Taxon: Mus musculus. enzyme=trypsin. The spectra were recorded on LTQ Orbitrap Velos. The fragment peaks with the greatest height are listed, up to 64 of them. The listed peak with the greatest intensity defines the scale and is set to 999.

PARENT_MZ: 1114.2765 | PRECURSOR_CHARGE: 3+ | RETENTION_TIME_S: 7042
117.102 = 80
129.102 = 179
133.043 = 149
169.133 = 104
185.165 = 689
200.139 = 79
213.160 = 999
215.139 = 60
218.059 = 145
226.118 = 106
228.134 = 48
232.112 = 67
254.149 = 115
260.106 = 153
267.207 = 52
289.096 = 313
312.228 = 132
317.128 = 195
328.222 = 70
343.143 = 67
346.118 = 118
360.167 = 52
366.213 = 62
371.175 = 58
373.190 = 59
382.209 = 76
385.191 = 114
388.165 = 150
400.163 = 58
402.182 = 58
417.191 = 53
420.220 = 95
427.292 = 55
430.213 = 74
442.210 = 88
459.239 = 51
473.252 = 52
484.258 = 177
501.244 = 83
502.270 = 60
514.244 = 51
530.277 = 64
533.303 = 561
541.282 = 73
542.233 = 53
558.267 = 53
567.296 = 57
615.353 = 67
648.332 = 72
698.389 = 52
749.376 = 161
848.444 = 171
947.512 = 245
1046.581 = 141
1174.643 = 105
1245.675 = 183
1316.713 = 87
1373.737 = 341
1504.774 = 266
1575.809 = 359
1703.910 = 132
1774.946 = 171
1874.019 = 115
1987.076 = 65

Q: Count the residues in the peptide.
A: The peptide is 34 residues long.

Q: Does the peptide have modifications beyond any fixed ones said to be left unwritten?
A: Yes, as follows: carbamidomethylation on C4.

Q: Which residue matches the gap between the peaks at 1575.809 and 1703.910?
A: Here the gap is 128.101, a match for lysine (K) with its residue mass of 128.095.

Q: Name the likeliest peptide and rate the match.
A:
- VLVC(+57.02)GAGPVGMVTLLVAKAMGAAQVVVTDLSASR (0.99)

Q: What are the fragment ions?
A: 133.043: immonium C(cam), 185.165: a2, 200.139: int(AK), 213.160: b2, 215.139: int(TL), 218.059: int(C(+57.02)G), 226.118: int(AGP), 228.134: int(QV), 232.112: int(VC(+57.02)-CO), 254.149: int(GPV), 260.106: int(VC(+57.02)), 289.096: int(C(+57.02)GA), 312.228: b3, 317.128: int(VC(+57.02)G), 328.222: int(TLL), 346.118: int(C(+57.02)GAG), 373.190: int(LVC(+57.02)), 385.191: int(PVGM), 388.165: int(VC(+57.02)GA), 420.220: y4, 427.292: int(VTLL), 430.213: int(LVC(+57.02)G), 484.258: int(PVGMV), 533.303: y5, 648.332: y6, 749.376: y7, 848.444: y8, 947.512: y9, 1046.581: y10, 1174.643: y11, 1245.675: y12, 1316.713: y13, 1373.737: y14, 1504.774: y15, 1575.809: y16, 1703.910: y17, 1774.946: y18, 1874.019: y19, 1987.076: y20

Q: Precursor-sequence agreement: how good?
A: Compared with the calculated m/z (1114.2766), the error amounts to -0.1 ppm.

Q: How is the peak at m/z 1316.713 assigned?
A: The annotation at m/z 1316.713 is y13, which stands for the last 13 residues (AAQVVVTDLSASR), charge 1+.

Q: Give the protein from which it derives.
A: Sorbitol dehydrogenase (Sord, Q64442), residues 176 to 209.

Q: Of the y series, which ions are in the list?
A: y4, y5, y6, y7, y8, y9, y10, y11, y12, y13, y14, y15, y16, y17, y18, y19 and y20.